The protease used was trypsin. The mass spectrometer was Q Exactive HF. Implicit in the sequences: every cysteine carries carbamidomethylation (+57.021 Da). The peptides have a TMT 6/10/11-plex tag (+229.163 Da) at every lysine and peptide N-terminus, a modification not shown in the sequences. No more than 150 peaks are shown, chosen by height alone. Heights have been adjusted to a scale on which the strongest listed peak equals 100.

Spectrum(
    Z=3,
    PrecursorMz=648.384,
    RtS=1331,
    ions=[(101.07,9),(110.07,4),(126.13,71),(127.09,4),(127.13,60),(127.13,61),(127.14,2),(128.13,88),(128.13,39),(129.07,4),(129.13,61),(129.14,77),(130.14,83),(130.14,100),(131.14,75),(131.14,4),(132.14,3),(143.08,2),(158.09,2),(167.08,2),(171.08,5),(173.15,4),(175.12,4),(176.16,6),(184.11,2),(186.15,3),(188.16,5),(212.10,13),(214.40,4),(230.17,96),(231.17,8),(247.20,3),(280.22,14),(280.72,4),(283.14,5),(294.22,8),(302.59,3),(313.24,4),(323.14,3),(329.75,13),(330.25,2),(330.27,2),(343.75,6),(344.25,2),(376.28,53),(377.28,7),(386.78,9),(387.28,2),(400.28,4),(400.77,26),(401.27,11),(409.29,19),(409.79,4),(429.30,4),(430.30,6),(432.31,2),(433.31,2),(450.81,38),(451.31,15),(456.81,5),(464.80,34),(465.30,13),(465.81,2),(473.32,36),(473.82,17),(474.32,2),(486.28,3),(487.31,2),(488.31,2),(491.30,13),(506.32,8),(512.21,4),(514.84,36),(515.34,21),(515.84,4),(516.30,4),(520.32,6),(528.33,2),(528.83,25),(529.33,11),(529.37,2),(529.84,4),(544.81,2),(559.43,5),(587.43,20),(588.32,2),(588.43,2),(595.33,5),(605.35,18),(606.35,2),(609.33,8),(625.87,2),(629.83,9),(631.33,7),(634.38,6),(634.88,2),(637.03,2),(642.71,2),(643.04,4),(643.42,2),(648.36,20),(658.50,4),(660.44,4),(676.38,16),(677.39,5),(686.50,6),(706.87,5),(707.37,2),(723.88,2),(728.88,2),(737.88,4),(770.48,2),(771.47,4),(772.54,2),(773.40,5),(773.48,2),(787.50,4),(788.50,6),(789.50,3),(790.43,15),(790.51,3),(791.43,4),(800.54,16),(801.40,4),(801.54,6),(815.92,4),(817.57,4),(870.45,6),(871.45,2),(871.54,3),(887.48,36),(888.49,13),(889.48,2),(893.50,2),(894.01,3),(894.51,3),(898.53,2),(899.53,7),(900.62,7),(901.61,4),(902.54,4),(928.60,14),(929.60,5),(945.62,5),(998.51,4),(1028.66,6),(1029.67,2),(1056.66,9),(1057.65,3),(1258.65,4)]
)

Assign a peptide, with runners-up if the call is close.
KVNQQPNANDK
Conf.: very strong, 99%

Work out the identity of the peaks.
101.07 immonium Q, 126.13 reporter ion, 127.13 reporter ion, 127.13 reporter ion, 127.14 reporter ion, 128.13 reporter ion, 128.13 reporter ion, 129.13 reporter ion, 129.14 reporter ion, 130.14 reporter ion, 130.14 reporter ion, 131.14 reporter ion, 131.14 reporter ion, 132.14 reporter ion M+1, 184.11 internal PN-CO, 212.10 internal PN, 230.17 whole tag, 231.17 whole tag M+1, 283.14 internal PNA, 294.22 b1^2, 343.75 b2^2, 344.25 b2^2 M+1, 376.28 y1, 377.28 y1 M+1, 400.77 b3^2, 401.27 b3^2 M+1, 464.80 b4^2, 465.30 b4^2 M+1, 465.81 b4^2 M+2, 491.30 y2, 512.21 internal PNAND, 520.32 b5-NH3^2, 528.83 b5^2, 529.33 b5^2 M+1, 529.84 b5^2 M+2, 559.43 a1, 587.43 b1, 588.32 y3-NH3, 588.43 b1 M+1, 605.35 y3, 606.35 y3 M+1, 625.87 b7-NH3^2, 634.38 b7^2, 634.88 b7^2 M+1, 642.71 p-NH3^3, 658.50 a2, 676.38 y4, 677.39 y4 M+1, 686.50 b2, 772.54 a3, 773.40 y5-NH3, 790.43 y5, 791.43 y5 M+1, 800.54 b3, 801.54 b3 M+1, 870.45 y6-NH3, 871.45 y6-NH3 M+1, 887.48 y6, 888.49 y6 M+1, 889.48 y6 M+2, 928.60 b4, 929.60 b4 M+1, 998.51 y7-NH3, 1028.66 a5, 1029.67 a5 M+1, 1056.66 b5, 1057.65 b5 M+1

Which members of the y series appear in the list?
y1, y2, y3, y4, y5 and y6.

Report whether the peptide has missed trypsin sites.
1 (after K1).

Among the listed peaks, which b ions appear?
b1, b2, b3, b4, b5 and b7.

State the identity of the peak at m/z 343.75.
m/z 343.75 is labelled b2^2, which refers to the first 2 residues (KV), charge 2+.